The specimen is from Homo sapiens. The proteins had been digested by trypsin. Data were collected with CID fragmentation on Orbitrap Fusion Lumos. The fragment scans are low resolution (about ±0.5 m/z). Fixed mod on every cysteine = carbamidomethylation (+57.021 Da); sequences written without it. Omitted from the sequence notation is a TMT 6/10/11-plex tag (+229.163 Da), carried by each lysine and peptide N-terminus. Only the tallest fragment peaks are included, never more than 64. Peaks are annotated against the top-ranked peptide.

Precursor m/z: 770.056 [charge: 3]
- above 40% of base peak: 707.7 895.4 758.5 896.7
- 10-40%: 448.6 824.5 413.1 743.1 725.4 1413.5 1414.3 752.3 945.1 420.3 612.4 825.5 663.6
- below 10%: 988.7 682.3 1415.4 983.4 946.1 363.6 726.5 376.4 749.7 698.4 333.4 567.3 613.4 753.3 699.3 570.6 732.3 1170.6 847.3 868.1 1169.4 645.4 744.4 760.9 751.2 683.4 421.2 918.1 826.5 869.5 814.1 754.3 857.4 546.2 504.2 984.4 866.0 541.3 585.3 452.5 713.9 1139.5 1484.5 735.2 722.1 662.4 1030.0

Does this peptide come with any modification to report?
None.

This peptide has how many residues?
19 residues in total.

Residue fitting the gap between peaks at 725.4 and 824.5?
Spacing 99.1 -> valine (V), residue mass 99.1.

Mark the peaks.
y4 = 420.3 | y5 = 567.3 | y6 = 682.3 | y9 = 983.4 | y10 = 1169.4 | y10++ = 585.3 | y12 = 1413.5 | y12++ = 707.7 | y13 = 1484.5 | y13++ = 743.1 | b3 = 541.3 | b4 = 612.4 | b5 = 725.4 | b6 = 824.5 | b7 = 895.4 | b10++ = 663.6 | b13++ = 814.1 | b15++ = 945.1 | b16++ = 988.7 | y12-H2O++ = 698.4 | b17-H2O++ = 1030.0 | y4 isotope = 421.2 | b4 isotope = 613.4 | y6 isotope = 683.4 | b5 isotope = 726.5 | b6 isotope = 825.5 | y9 isotope = 984.4 | y12 isotope = 1414.3

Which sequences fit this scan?
DPVALVAPFWDDADFSTGR [0.99]

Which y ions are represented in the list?
y4, y5, y6, y9, y10, y12 and y13.

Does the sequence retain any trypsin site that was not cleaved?
Missed cleavages: none.